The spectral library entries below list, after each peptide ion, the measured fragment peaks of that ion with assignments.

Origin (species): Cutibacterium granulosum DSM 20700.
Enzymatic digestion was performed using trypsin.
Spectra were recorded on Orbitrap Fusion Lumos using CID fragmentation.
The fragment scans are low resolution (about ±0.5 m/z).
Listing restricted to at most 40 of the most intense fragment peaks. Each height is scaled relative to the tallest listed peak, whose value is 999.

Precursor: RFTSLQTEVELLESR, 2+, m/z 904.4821
262.20 378 y2
577.36 108 a5
597.34 150
617.34 548 y5
618.45 210 y5+i
733.68 132 b6
746.46 117 y6
747.60 100
845.56 629 y7
846.51 122 y7+i
874.12 165
882.77 233
886.68 266
892.55 97
895.35 643 precursor-H2O^2
896.07 892
896.77 139
946.43 111
963.51 588 b8
964.41 127 b8+i
1062.72 136 b9
1075.93 118 y9
1163.69 218 a10
1191.75 718 b10
1192.48 252
1304.63 202 b11
1305.63 116 b11+i
1417.94 322 b12
1418.84 186 b12+i
1431.76 121
1504.96 106 y13
1505.95 104 y13+i
1518.83 127
1519.75 99
1529.70 180
1546.95 999 b13
1547.93 435 b13+i
1633.95 128 b14
1652.03 158 y14
1652.98 130 y14+i
P(correct): 99%

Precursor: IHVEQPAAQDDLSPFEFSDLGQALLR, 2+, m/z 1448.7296
607.37 547 b5
657.49 265 y6
770.55 560 y7
771.50 208 y7+i
828.40 190 b8-H2O
846.47 202 b8
847.54 151
885.54 158 y8
972.66 266 y9
974.55 238 b9
1089.51 277 b10
1119.77 339 y10
1120.79 190 y10+i
1204.68 396 b11
1205.71 306 b11+i
1248.82 230 y11
1317.76 260 b12
1386.90 288 b13-H2O
1387.87 271 b13-H2O+i
1404.77 406 b13
1405.79 323 b13+i
1423.02 199
1423.97 153
1433.08 214
1480.03 149
1492.88 999 y13
1493.93 659 y13+i
1494.84 207
1579.93 659 y14
1580.94 196 y14+i
1582.02 174
1693.03 554 y15
1693.99 450 y15+i
1694.93 183
1778.94 147
1808.06 419 y16
1809.06 418 y16+i
1923.08 237 y17
1924.06 311 y17+i
1925.04 234 b17
P(correct): 99%

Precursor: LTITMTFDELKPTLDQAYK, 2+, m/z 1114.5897
447.41 98
509.31 151 y4
530.20 91
624.26 135 y5
763.35 110
839.48 95
849.49 125
850.60 84
866.72 90
922.74 98
935.57 999 y8
936.55 436 y8+i
951.47 156
998.79 177 y17-H2O^2
1007.95 170
1012.53 103
1013.50 112
1034.57 180 b9-H2O
1045.66 87 y9-H2O
1052.56 120 b9
1063.53 235 y9
1064.54 115 y9+i
1086.49 87
1145.10 105
1167.89 87
1177.74 102
1305.77 162 y11
1306.81 120 y11+i
1322.44 104
1361.77 95
1379.77 126
1421.79 139
1494.61 134
1567.65 145
1588.77 84
1670.60 256
1671.92 135
1719.95 102 b15
1721.15 235
1721.99 94
P(correct): 90%

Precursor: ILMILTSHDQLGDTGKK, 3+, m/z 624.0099
199.16 66 a2
227.21 79 b2
313.28 21
358.19 57 b3
359.22 20
433.36 44 y4
471.20 29 b4
472.30 20
480.32 26
512.77 23 b9^2
517.52 21
531.68 115
532.45 65
537.09 20
541.21 21
548.44 26 y5
549.59 23
566.55 999 b5-H2O
567.40 134 b5-H2O+i
576.92 18
593.48 20 y11^2
605.42 35 y6
606.20 21
615.12 55
615.84 37
644.00 44 y12^2
692.11 53
700.50 98 y13^2 or y7-H2O
701.39 29
706.40 22
757.17 126 y14^2
758.08 32
777.42 19
822.72 470 y15^2
823.73 102
830.01 93
855.26 20
878.99 25 y16^2
880.04 40
1062.51 20
P(correct): 99%